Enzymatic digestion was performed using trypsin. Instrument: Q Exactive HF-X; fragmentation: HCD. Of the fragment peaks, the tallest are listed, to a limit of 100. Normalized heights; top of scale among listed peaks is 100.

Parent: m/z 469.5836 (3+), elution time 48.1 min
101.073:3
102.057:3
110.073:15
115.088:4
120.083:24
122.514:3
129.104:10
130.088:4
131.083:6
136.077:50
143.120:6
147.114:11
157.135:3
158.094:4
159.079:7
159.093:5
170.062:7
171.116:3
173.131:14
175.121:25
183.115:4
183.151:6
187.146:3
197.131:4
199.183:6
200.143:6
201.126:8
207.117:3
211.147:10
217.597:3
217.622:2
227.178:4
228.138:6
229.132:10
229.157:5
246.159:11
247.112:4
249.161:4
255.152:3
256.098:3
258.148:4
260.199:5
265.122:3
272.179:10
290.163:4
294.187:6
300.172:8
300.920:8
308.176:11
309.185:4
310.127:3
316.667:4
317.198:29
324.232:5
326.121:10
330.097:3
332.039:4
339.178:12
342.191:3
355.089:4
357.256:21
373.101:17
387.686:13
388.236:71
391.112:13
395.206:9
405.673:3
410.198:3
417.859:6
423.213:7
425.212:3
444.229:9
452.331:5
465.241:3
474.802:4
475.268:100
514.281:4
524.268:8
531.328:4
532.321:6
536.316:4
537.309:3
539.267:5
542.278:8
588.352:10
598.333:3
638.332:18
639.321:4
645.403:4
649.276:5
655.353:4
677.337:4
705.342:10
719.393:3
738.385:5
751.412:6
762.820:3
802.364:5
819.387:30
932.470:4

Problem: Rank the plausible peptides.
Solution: GIHSFYNLSAAAR
Conf.: very high

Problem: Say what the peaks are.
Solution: 475.27 y5, 388.24 y4, 136.08 immonium Y, 819.39 b7, 317.20 y3, 175.12 y1, 120.08 immonium F, 110.07 immonium H, 173.13 LS-CO internal, 308.18 b3, 246.16 y2, 229.13 y2-NH3, 588.35 y6, 705.34 b6, 395.21 b4, 542.28 b5, 524.27 b5-H2O, 300.17 y3-NH3, 201.13 LS internal, 159.08 SA internal, 143.12 a2, 200.14 NL-CO internal, 228.14 NL internal, 131.08 SA-CO internal, 802.36 b7-NH3, 183.12 LS-H2O internal, 158.09 y1-NH3, 932.47 b8, 514.28 a5, 290.16 b3-H2O, 171.12 b2, 410.20 b7 2+

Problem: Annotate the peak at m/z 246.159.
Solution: m/z 246.159 = y2; the last 2 residues (AR), charge 1+.

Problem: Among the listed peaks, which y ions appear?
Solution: y1, y2, y3, y4, y5 and y6.

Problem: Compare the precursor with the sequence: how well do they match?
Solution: Calculated m/z: 469.5774; error: +13.3 ppm.